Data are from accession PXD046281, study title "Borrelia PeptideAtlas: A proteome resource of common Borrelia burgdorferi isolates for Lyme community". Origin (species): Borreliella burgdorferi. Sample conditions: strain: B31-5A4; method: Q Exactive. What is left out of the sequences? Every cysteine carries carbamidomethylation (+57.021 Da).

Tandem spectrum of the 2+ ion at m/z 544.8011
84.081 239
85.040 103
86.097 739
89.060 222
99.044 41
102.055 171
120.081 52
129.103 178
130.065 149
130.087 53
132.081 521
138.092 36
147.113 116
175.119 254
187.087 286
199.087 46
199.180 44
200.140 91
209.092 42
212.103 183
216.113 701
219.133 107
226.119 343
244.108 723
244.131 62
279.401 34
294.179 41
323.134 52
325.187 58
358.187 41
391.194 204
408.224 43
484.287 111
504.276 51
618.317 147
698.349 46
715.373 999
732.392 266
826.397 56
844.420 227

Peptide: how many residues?
9 residues in total.

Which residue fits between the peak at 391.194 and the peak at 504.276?
Gap of 113.082 observed, consistent with residue mass 113.084 for leucine or isoleucine (L/I).

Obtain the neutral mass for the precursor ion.
Multiplying (m/z − 1.00728) by 2 gives a neutral mass of 1087.588 Da.

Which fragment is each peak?
86.097 (imm. L/I); 84.081 (imm. K-NH3); 391.194 (y3); 129.103 (y1-H2O); 102.055 (imm. E); 618.317 (y5); 147.113 (y1); 244.131 (y4-NH3++); 130.087 (y1-NH3); 504.276 (y4)

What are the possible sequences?
KKDVNLEN[Deamidated]K (95%)

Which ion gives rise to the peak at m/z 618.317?
m/z 618.317 is identified as y5, representing the last 5 residues (NLENK), charge 1+.

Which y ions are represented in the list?
y1, y3, y4 and y5.